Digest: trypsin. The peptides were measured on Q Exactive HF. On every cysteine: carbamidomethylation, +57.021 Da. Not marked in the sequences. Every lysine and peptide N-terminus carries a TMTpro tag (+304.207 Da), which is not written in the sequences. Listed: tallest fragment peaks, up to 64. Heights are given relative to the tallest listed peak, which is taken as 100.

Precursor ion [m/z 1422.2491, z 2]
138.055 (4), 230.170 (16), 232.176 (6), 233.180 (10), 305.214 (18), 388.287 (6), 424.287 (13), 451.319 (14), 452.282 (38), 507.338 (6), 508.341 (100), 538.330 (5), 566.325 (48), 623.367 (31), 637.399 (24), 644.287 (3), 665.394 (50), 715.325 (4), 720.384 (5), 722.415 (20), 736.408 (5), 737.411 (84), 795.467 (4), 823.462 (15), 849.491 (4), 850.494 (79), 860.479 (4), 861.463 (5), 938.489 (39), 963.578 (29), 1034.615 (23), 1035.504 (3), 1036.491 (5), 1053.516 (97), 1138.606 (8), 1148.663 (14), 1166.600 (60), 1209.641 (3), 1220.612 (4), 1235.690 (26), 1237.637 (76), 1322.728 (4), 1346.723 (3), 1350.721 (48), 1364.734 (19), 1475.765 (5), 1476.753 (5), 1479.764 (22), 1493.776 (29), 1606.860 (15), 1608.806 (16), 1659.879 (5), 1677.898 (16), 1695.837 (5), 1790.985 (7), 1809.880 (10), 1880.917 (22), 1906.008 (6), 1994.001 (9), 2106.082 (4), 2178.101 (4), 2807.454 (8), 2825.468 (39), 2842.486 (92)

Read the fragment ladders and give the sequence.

Precursor m/z 1422.2491, charge 2+, neutral mass 2842.484 Da.

y-ion series, C-terminus onward, starting at 19.018 (water plus a proton):
y1 451.319: +432.301 = K(+304.21)
y2 508.341: +57.022 = G
y3 623.367: +115.026 = D
y4 737.411: +114.044 = N
y5 850.494: +113.083 = L/I
y6 963.578: +113.084 = L/I
y7 1034.615: +71.037 = A
y8 1148.663: +114.048 = N
y9 1235.690: +87.027 = S
y10 1364.734: +129.044 = E
y11 1493.776: +129.042 = E
y12 1606.860: +113.084 = L/I
y13 1677.898: +71.038 = A
y14 1790.985: +113.087 = L/I
y15 1906.008: +115.023 = D
Going from the last y ion to the whole peptide (MH+): 937.48 = a gap of unknown composition

b series (read from the N-terminus; start 1.007, a proton):
b1 452.282: +451.275 = F with the terminal +304.21
b2 566.325: +114.043 = N
b3 665.394: +99.069 = V
b4 722.415: +57.021 = G
b5 823.462: +101.047 = T
b6 938.489: +115.027 = D
b7 1053.516: +115.027 = D
b8 1166.600: +113.084 = L/I
b9 1237.637: +71.037 = A
b10 1350.721: +113.084 = L/I
b11 1479.764: +129.043 = E
b12 1608.806: +129.042 = E
b13 1695.837: +87.031 = S
b14 1809.880: +114.043 = N
b15 1880.917: +71.037 = A
b16 1994.001: +113.084 = L/I

Answer: the peptide is FNVGTDDIAIEESNAIINDGK, with calculated mass 2842.485 Da. Caveat: nothing in these steps tells L from I.

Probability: 99%
Annotated peaks:
451.319: y1+
508.341: y2+
623.367: y3+
737.411: y4+
850.494: y5+
963.578: y6+
1034.615: y7+
1148.663: y8+
1235.690: y9+
1364.734: y10+
1493.776: y11+
1606.860: y12+
1677.898: y13+
1790.985: y14+
1906.008: y15+
452.282: b1+
566.325: b2+
665.394: b3+
722.415: b4+
823.462: b5+
938.489: b6+
1053.516: b7+
1166.600: b8+
1237.637: b9+
1350.721: b10+
1479.764: b11+
1608.806: b12+
1695.837: b13+
1809.880: b14+
1880.917: b15+
1994.001: b16+
720.384: y4-NH3+
1346.723: y10-H2O+
1475.765: y11-H2O+
1476.753: y11-NH3+
1659.879: y13-H2O+
1035.504: b7-H2O+
1036.491: b7-NH3+
1220.612: b9-NH3+
424.287: a1+
538.330: a2+
637.399: a3+
795.467: a5+
1138.606: a8+
1209.641: a9+
1322.728: a10+
305.214: whole tag